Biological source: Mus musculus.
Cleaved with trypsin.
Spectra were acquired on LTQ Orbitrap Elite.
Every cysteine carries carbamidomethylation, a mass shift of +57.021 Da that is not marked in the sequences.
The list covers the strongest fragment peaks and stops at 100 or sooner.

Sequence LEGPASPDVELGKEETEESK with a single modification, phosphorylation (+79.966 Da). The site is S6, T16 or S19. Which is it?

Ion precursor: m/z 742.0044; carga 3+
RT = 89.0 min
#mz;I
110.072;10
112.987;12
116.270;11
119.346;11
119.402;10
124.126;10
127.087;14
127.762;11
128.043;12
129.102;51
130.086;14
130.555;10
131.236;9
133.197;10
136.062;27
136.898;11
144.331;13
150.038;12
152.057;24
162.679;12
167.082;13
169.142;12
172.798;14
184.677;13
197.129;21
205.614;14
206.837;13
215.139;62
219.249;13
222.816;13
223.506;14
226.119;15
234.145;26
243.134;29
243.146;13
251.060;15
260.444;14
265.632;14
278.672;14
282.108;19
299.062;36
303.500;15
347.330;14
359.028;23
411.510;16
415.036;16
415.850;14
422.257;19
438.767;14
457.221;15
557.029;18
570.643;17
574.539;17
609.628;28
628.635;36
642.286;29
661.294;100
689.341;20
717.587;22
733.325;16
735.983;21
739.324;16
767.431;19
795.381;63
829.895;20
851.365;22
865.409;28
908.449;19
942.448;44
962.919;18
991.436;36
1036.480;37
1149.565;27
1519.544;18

Fits S6, not T16: y14++ at 795.381, y9+ at 1036.480 and y10+ at 1149.565. The ions y14++ at 795.381, y9+ at 1036.480 and y10+ at 1149.565 fit S6 and not S19. The modification is assigned to S6: LEGPAS[Phospho]PDVELGKEETEESK.

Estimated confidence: very high, 99%
Annotation: 234.145 is y2+; 851.365 is y7+; 1036.480 is y9+; 1149.565 is y10+; 689.341 is y12++; 795.381 is y14++; 962.919 is y17++; 642.286 is y17+++; 991.436 is y18++; 661.294 is y18+++; 243.134 is b2+; 129.102 is y1-H2O+; 130.086 is y1-NH3+; 829.895 is y15-H3PO4++; 865.409 is y16-H3PO4++; 942.448 is y18-H3PO4++; 215.139 is a2+; 226.119 is int(GPA)